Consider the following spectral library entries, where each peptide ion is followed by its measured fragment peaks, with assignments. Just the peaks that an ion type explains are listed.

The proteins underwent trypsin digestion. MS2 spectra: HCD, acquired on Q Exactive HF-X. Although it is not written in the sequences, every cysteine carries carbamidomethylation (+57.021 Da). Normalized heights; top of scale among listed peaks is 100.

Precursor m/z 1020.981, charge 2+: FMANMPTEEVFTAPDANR
(120.083 8) (immonium F)
(175.122 5) (y1)
(186.090 11) (internal AN)
(251.125 22) (a2)
(279.120 26) (b2)
(317.134 24) (internal MAN)
(350.158 10) (b3)
(360.204 21) (y3)
(436.208 6) (a4)
(447.175 9) (b4-NH3)
(457.199 10) (internal PTEE)
(464.203 26) (b4)
(556.271 8) (internal PTEEV)
(572.286 58) (y5)
(578.218 7) (b5-NH3)
(595.245 22) (b5)
(643.325 27) (y6)
(723.856 11) (y13++)
(744.374 24) (y7)
(891.444 36) (y8)
(990.513 17) (y9)
(1119.558 14) (y10)
(1248.607 7) (y11)
(1349.652 7) (y12)
(1428.699 7) (y13-H2O)
(1446.706 100) (y13)
(1577.755 8) (y14)
Conf.: 0.99

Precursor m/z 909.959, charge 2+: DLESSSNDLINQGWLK
(102.057 7) (immonium E)
(129.104 10) (y1-H2O)
(130.088 10) (y1-NH3)
(147.115 24) (y1)
(199.074 7) (internal ES-H2O)
(201.126 100) (a2)
(217.085 7) (internal ES)
(229.122 72) (b2)
(243.138 6) (internal LE)
(260.201 25) (y2)
(340.156 5) (b3-H2O)
(358.166 34) (b3)
(427.188 9) (b4-H2O)
(445.200 12) (b4)
(446.282 10) (y3)
(503.304 32) (y4)
(514.220 8) (b5-H2O)
(614.341 6) (y5-NH3)
(631.365 14) (y5)
(728.385 8) (y6-NH3)
(745.410 67) (y6)
(858.496 37) (y7)
(971.581 19) (y8)
(1086.609 18) (y9)
(1200.651 18) (y10)
(1287.687 26) (y11)
(1374.719 22) (y12)
(1461.755 24) (y13)
Conf.: 0.99